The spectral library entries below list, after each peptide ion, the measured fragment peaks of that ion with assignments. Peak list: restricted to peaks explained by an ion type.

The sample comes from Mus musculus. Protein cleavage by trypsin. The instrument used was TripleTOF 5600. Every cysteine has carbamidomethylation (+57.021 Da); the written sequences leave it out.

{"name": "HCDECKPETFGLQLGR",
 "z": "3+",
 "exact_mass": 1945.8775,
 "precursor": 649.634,
 "mz_values": [298.100, 345.225, 464.176, 542.169, 579.218, 643.385, 702.196, 767.878, 790.461, 825.407, 830.287, 891.508, 905.429, 1020.530, 1099.601, 1117.602],
 "intensity_values": [0.13, 0.09, 0.17, 0.39, 0.17, 0.56, 0.17, 0.14, 0.69, 0.22, 0.22, 0.56, 0.48, 0.26, 0.17, 1.00],
 "label": ["b2", "y3", "b7^2", "b4", "b9^2", "y6", "b5", "y13^2", "y7", "y14^2", "b6", "y8", "y15^2", "y9", "y10-H2O", "y10"]}
Conf.: confident, 99%

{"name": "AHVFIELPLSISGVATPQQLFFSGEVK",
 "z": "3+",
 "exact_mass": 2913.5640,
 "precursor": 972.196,
 "mz_values": [209.106, 226.119, 308.169, 432.249, 455.235, 519.273, 545.311, 554.322, 640.342, 654.359, 666.355, 673.875, 697.370, 809.454, 810.455, 813.404, 818.467, 907.509, 926.495, 966.515, 1020.584, 1089.625, 1107.598, 1182.621, 1202.685, 1279.672, 1289.711, 1364.743, 1380.708, 1433.723, 1451.755, 1534.875, 1550.807],
 "intensity_values": [0.07, 0.03, 0.15, 0.03, 0.03, 0.11, 0.08, 0.06, 0.15, 0.06, 0.12, 0.05, 0.15, 0.07, 0.37, 0.10, 0.06, 0.05, 0.09, 0.09, 0.15, 0.08, 0.13, 0.06, 0.13, 1.00, 0.06, 0.09, 0.42, 0.09, 0.22, 0.18, 0.08],
 "label": ["b2", "internal-PQ", "b3", "y4", "b4", "y5", "b10-H2O^2", "b10^2", "y11^2", "b12^2", "y6", "b13-H2O^2", "b6", "b16-H2O^2", "b7", "y7", "b16^2", "b8", "y8", "prec-NH3^3", "b9", "b10-H2O", "b10", "y10", "b11-H2O", "y11", "b12-H2O", "b13", "y12", "y13-H2O", "y13", "b15", "y14"]}
Conf.: confident, 99%

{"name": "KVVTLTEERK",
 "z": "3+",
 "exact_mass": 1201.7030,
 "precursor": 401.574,
 "mz_values": [216.632, 395.894, 432.252, 438.749, 488.280, 537.803, 541.373, 644.335, 662.351, 775.425],
 "intensity_values": [0.17, 1.00, 0.52, 0.17, 0.26, 0.26, 0.17, 0.28, 0.43, 0.26],
 "label": ["y3^2", "prec-NH3^3", "y3", "y7^2", "y8^2", "y9^2", "b5", "y5-H2O", "y5", "y6"]}
Conf.: confident, 99%